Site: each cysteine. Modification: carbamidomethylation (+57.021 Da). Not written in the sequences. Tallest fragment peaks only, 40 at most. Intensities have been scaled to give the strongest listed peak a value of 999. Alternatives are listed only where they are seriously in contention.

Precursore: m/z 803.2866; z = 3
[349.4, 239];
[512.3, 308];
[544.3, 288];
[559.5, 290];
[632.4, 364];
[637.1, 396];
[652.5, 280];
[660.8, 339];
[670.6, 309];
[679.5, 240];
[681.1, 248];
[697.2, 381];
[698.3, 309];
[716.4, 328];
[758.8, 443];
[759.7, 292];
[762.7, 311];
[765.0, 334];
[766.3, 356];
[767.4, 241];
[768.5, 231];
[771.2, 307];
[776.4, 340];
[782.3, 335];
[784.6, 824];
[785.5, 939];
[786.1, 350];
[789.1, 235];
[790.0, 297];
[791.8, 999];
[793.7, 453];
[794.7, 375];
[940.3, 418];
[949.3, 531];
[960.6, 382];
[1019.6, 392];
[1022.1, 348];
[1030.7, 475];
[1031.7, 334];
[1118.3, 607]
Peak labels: [(349.4, "y2 +CR[Methyl]"), (512.3, "y3 +Y"), (960.6, "y7"), (1019.6, "b8"), (782.3, "b13 2+"), (1030.7, "b17 2+"), (559.5, "a4 or b9 2+")]
Sequence: HCECSTDEVNSEDM[Oxidation]DAYCR[Methyl]
Probability: 35%
Close rivals: HCECSTDEVNSEDM[Oxidation]D[Methyl]AYCR (confidence 5%)
Measured neutral mass: 2406.838 Da

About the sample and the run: The sample was sourced from Homo sapiens. Sample details: material: carotid atherosclerotic plaque tissue; clinical group: carotid atherosclerosis; method: SDS-PAGE in-gel tryptic digest, label-free LC-MS/MS; fraction: gel band 4. Proteolysis: trypsin. The fragmentation method was CID. Expect fragment mass errors of up to 0.5 m/z.